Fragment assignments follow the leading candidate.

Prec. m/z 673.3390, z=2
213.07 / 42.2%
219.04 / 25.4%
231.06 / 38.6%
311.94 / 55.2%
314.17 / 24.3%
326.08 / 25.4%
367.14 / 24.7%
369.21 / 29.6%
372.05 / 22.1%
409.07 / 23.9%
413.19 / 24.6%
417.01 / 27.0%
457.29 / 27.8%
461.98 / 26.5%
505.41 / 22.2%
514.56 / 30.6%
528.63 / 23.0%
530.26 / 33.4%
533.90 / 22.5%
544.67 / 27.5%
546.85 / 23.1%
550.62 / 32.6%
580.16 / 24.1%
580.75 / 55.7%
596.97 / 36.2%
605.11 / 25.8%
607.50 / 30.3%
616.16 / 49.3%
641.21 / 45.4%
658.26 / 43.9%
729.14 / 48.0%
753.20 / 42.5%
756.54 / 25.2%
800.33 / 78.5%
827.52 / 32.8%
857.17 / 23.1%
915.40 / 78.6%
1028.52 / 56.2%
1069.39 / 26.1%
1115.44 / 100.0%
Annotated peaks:
530.26: y(5)
658.26: y(6)
729.14: y(7)
800.33: y(8)
915.40: y(9)
1028.52: y(10)
514.56: y(10)++
1115.44: y(11)
231.06: b(2)
213.07: b(2)-H2O
413.19: b(4)-H2O
Proposed peptide: TESLDAAQNAIGR
Estimated confidence: 0.99
Modifications: none; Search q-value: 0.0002; Protein: Flagellar hook-associated protein 1 (flgK, Q0K4K3); Protein's organism: Cupriavidus necator; Measured neutral mass: 1344.663 Da

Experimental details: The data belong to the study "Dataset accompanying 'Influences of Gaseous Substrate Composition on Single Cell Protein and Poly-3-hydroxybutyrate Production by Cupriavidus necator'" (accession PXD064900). The sample material stems from Cupriavidus necator H16. Sample details: strain: H16 (ATCC 17699); material: cell pellet; medium: defined minimal medium DSM 55 modified. The proteins underwent trypsin digestion. Instrument used: Orbitrap Fusion Lumos. MS2 resolution: low (0.5 m/z tolerance).